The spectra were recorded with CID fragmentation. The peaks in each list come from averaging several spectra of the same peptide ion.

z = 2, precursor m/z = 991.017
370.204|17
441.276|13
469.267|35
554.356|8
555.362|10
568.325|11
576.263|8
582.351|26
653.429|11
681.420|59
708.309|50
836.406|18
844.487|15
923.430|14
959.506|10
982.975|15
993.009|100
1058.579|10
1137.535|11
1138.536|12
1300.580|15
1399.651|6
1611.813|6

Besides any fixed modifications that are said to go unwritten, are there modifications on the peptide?
None.

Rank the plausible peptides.
GALGAVLVYDVSKPTTFEN
How sure: 99%

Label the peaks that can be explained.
[(370.204, "b5"), (441.276, "a6"), (469.267, "b6"), (554.356, "a7"), (576.263, "internal PTTFE"), (582.351, "b7"), (653.429, "a8"), (681.420, "b8"), (708.309, "y6"), (836.406, "y7"), (844.487, "b9"), (923.430, "y8"), (959.506, "b10"), (1058.579, "b11"), (1137.535, "y10"), (1138.536, "y10 13C"), (1300.580, "y11"), (1399.651, "y12"), (1611.813, "y14")]